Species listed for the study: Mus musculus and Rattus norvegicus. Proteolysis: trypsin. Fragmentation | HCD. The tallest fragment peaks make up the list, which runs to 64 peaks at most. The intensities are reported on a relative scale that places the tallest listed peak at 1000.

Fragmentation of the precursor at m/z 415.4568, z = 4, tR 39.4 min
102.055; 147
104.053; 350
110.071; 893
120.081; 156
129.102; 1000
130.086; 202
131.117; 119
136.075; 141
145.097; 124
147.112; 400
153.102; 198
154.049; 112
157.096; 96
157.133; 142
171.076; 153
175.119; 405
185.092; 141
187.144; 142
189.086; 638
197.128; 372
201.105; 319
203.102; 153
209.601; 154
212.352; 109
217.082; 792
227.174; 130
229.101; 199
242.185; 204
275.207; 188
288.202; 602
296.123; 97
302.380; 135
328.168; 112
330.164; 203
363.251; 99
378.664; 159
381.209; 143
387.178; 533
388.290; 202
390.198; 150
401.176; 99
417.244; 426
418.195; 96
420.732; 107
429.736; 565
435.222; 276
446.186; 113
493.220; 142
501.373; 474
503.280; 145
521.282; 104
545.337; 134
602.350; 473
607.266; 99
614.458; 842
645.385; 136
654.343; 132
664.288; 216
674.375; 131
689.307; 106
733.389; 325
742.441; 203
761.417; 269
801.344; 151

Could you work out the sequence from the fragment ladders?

Given a precursor m/z of 415.4568 and a charge of 4+, the neutral mass equals 1657.798 Da.

y series from the C-terminal end, starting value H2O + H+ (19.018):
y1 175.119: +156.101 = R
y2 288.202: +113.083 = L/I
y3 417.244: +129.042 = E
y4 545.337: +128.093 = K
y5 674.375: +129.038 = E
y6 761.417: +87.042 = S
Remaining mass between the last y ion and MH+: 897.39 = residues not identified by this step

b fragments, read from the N-terminus, starting with one proton (1.007):
b 493.220: +492.213 = residues not identified by this step
b 607.266: +114.046 = N
b 664.288: +57.022 = G
b 801.344: +137.056 = H

From b 801.344, y 761.417 and the neutral mass: 97.05 = P

So far the sequence reads [492.213]NGHPSEKELR, with masses in place of the unread parts. Mass does not tell L from I, so L stands for either.

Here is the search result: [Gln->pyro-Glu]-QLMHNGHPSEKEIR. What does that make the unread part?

492.213 Da is [Gln->pyro-Glu]-QLMH, whose residues add up to 492.215.
The whole peptide comes to 1657.799 Da, against 1657.798 measured.

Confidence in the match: 99%
Peaks accounted for: 102.055 [E immonium], 104.053 [M immonium], 110.071 [H immonium], 175.119 [y1], 197.128 [a2], 288.202 [y2], 328.168 [a3], 381.209 [y6++], 401.176 [b7++], 417.244 [y3], 420.732 [y7-H2O++], 429.736 [y7++], 435.222 [y11+++], 446.186 [internal-HNGH], 493.220 [b4], 545.337 [y4], 607.266 [b5], 664.288 [b6], 674.375 [y5], 761.417 [y6], 801.344 [b7]